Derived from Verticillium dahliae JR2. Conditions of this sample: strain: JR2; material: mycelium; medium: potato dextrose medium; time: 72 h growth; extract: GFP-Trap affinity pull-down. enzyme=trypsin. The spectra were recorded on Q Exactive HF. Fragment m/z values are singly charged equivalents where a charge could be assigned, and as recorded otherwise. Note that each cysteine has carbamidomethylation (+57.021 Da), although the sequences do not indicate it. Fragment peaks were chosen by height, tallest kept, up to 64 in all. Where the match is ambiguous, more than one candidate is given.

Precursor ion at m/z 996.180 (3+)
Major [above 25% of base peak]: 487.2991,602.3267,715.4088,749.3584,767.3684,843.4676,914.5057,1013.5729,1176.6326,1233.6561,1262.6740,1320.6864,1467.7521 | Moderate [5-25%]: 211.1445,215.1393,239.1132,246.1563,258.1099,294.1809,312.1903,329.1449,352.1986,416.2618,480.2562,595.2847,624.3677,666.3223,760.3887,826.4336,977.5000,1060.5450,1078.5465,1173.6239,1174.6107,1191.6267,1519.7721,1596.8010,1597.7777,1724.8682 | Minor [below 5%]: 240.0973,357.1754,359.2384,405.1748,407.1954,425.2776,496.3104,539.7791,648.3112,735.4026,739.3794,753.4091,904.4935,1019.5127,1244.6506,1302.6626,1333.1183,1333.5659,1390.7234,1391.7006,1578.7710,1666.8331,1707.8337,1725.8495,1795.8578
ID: THLQDATPLTLAQEFSGYVAQLDAGIAR 99%
Elemental formula: C132H208N36O43 | Explained intensity: 96% | From protein: fumarate hydratase (BJF96_g5367, A0A2J8D115) | Order not fixed by the main ion series: T1-H2, P8-L9, A27-R28
Assignments: 211.1445 = int(PL), 215.1393 = int(LT), 239.1132 = b2, 240.0973 = int(QE-H2O), 246.1563 = y2, 258.1099 = int(QE), 294.1809 = int(TPL-H2O), 312.1903 = int(TPL), 329.1449 = int(AQE), 352.1986 = b3, 357.1754 = int(LQD), 359.2384 = y3, 405.1748 = int(QEF), 407.1954 = int(SGYV), 416.2618 = y4, 425.2776 = int(PLTL), 480.2562 = b4, 487.2991 = y5, 496.3104 = int(PLTLA), 539.7791 = b10++, 595.2847 = b5, 602.3267 = y6, 624.3677 = int(PLTLAQ), 648.3112 = b6-H2O, 666.3223 = b6, 715.4088 = y7, 749.3584 = b7-H2O, 760.3887 = b14++, 767.3684 = b7, 826.4336 = y8-NH3, 843.4676 = y8, 914.5057 = y9, 977.5000 = b9, 1013.5729 = y10, 1060.5450 = b10-H2O, 1078.5465 = b10, 1173.6239 = b11-H2O, 1174.6107 = b11-NH3, 1176.6326 = y11, 1191.6267 = b11, 1233.6561 = y12, 1244.6506 = b12-H2O, 1262.6740 = b12, 1302.6626 = y13-H2O, 1320.6864 = y13, 1390.7234 = b13, 1467.7521 = y14, 1519.7721 = b14, 1578.7710 = y15-H2O, 1596.8010 = y15, 1666.8331 = b15, 1707.8337 = y16-NH3, 1724.8682 = y16